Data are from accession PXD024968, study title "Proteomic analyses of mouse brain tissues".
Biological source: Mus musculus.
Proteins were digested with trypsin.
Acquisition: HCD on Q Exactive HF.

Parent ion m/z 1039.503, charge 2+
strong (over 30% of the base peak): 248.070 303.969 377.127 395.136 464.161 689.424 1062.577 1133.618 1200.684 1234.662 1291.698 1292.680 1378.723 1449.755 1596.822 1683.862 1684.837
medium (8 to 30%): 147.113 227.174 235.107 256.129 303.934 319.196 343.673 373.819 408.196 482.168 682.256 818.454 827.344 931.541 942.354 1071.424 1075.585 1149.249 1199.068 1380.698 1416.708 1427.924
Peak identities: 147.113 [y1], 235.107 [int SF], 248.070 [b2], 319.196 [y3], 377.127 [b3-H2O], 395.136 [b3], 464.161 [b4-H2O], 482.168 [b4], 682.256 [b6-H2O], 689.424 [y6], 818.454 [y7], 931.541 [y8], 1062.577 [y9], 1133.618 [y10], 1234.662 [y11], 1291.698 [y12], 1378.723 [y13], 1449.755 [y14], 1596.822 [y15], 1683.862 [y16]
Possible peptides:
#1 C[+57.0215]SFSFASGTAMLELKETAK: 99%
PTMs: carbamidomethylation on C1
Elemental formula: C90H144N22O30S2
Explained intensity: 64%
Backbone bonds with an ion: 14 of 18
Organism: Mus musculus
Precursor neutral mass: 2076.991 Da
Residues the ladder does not order: C1-S2, L14-E16, T17-A18